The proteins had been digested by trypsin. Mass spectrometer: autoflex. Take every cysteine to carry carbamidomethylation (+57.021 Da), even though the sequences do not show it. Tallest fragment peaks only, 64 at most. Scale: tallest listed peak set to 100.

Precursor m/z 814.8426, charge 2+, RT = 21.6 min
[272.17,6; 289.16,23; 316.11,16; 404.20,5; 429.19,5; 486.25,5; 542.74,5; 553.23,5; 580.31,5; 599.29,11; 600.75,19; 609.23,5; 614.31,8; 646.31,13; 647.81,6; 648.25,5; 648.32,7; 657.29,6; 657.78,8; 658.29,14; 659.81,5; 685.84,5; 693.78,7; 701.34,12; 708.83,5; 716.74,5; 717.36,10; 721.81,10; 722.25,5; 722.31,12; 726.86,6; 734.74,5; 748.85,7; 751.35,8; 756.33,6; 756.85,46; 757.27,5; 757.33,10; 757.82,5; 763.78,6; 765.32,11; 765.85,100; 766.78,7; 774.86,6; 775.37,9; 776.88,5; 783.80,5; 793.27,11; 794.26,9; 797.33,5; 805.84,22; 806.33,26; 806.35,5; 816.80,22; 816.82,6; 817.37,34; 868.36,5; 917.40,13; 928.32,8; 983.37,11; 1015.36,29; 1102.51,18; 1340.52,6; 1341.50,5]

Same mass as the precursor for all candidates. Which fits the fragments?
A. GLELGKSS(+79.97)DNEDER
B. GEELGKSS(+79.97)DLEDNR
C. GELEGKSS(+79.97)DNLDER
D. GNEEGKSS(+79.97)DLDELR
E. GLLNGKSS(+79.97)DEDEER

B
Matched fragment ions of the b and y series: 0 for A, 15 for B, 10 for C, 1 for D and 0 for E.

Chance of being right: 90%
Lower-ranked matches: GEELGKS(+79.97)SDLEDNR, probability 10%
Identified fragments under the best match: y2+ (289.16); y3+ (404.20); y5+ (646.31); y7+ (928.32); y8+ (1015.36); y10++ (600.75); y11++ (657.29); y12++ (721.81); b3+ (316.11); b4+ (429.19); b6+ (614.31); b7+ (701.34); b8+ (868.36); b9+ (983.37); b12+ (1340.52); y8-H3PO4+ (917.40); y10-H3PO4+ (1102.51); precursor-H3PO4++ (765.85); precursor-H2O++ (805.84); precursor-NH3++ (806.33); y12++ 13C (722.31)